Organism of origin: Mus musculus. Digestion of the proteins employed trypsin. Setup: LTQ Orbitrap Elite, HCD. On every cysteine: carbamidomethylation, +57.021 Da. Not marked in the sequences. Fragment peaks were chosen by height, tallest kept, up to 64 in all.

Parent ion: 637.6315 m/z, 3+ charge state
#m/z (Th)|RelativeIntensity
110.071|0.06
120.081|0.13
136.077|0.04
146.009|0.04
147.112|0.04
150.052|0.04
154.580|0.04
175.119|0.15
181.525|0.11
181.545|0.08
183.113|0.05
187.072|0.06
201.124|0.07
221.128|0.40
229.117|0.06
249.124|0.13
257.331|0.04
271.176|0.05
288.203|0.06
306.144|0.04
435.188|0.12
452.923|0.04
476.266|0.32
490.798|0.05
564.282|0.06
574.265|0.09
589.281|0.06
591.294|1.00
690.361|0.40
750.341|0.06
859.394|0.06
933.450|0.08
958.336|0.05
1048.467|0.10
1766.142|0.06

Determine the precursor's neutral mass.
1909.873 Da, obtained as 3 × (m/z − 1.00728).

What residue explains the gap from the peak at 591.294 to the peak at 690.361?
A residue mass of 99.068, that of valine (V), matches the observed gap of 99.067.

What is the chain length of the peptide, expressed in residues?
17 residues in total.

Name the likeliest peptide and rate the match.
TFGEVTDLDNEVN(+0.98)GMLR
Match probability: 0.99

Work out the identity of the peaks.
m/z 591.294: y(5)
m/z 690.361: y(6)
m/z 221.128: a(2)
m/z 476.266: y(4)
m/z 175.119: y(1)
m/z 120.081: immonium F
m/z 249.124: b(2)
m/z 435.188: b(4)
m/z 1048.467: y(9)
m/z 574.265: y(5)-NH3
m/z 933.450: y(8)
m/z 201.124: internal VT
m/z 229.117: internal EV
m/z 288.203: y(2)
m/z 187.072: internal GE
m/z 183.113: internal VT-H2O
m/z 271.176: y(2)-NH3
m/z 306.144: b(3)